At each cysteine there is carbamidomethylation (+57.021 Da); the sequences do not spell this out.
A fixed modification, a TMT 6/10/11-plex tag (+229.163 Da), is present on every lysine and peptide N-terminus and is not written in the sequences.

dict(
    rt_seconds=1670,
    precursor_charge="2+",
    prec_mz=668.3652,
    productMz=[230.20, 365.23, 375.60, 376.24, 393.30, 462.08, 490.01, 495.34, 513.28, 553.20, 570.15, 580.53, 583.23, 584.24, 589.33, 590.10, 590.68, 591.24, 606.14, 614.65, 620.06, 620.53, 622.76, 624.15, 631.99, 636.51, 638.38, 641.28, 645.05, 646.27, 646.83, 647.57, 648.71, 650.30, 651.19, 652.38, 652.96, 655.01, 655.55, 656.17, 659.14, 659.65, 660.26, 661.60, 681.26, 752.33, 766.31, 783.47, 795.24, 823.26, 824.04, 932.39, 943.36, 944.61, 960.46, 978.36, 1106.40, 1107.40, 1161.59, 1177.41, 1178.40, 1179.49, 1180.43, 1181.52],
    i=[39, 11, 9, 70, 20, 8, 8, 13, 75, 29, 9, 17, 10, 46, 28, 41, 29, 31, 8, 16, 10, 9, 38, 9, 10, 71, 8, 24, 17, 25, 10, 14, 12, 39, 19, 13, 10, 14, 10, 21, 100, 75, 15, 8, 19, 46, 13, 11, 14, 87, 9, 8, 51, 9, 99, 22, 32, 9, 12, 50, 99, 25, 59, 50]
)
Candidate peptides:
* YCQAAHK	99%
Monoisotopic mass: 1334.7171 Da
Precursor error: -0.9 ppm
Share of listed intensity explained: 38%
Backbone bonds with an ion: 6 of 6
Protein: TBC1 domain family member 24 (Tbc1d24, Q3UUG6)
Species: Mus musculus
Measured neutral mass: 1334.716 Da
Order not shown by the fragments: none
Ion assignments: y1 at 376.24 | y2 at 513.28 | y3 at 584.24 | y5 at 783.47 | y6 at 943.36 | b1 at 393.30 | b2 at 553.20 | b3 at 681.26 | b4 at 752.33 | b5 at 823.26 | b6 at 960.46 | y2-H2O at 495.34 | a1 at 365.23 | a6 at 932.39 | prec-H2O++ at 659.14

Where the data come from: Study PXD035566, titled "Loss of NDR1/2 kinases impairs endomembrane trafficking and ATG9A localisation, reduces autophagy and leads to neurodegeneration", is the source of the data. Taxon: Mus musculus. Sample details: strain: C57BL/6J background; material: hippocampus; time: postnatal day 20; extract: total proteome (phospho-enrichment flow-through), high-pH reversed-phase fraction; tmt mix: 5 control and 5 Ndr1/2 double knockout hippocampi; fraction: high-pH fraction 4. The proteins were cleaved with trypsin. Data were collected with CID fragmentation on Orbitrap Eclipse. The fragment scans are low resolution (about ±0.5 m/z).